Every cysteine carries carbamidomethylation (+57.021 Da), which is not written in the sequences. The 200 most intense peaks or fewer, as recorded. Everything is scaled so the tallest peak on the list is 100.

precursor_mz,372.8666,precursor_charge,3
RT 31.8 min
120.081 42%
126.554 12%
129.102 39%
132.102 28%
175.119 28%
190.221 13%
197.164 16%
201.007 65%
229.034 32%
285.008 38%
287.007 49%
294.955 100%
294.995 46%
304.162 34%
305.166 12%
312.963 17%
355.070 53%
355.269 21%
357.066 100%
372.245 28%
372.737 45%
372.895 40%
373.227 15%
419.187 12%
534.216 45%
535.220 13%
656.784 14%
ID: KLIEVDDER, 0.99
Modified residues: none; Molecular formula: C47H81N13O18; Theoretical neutral mass: 1115.5823 Da; Share of listed intensity explained: 17%; Bond coverage: 5 of 8; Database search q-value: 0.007; Species: Homo sapiens
Assigned peaks:
  175.119 y1
  304.162 y2
  305.166 y2 iso1
  355.269 b3
  419.187 y3
  534.216 y4
  535.220 y4 iso1

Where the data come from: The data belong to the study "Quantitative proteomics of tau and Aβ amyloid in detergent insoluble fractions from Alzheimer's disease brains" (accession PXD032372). This sample is of Homo sapiens origin. Sample conditions: material: frontal cortex; clinical group: Alzheimer's disease. The protein sample was treated with Lys-N for digestion. Peptides were fragmented with HCD and the spectra were recorded on Orbitrap Eclipse.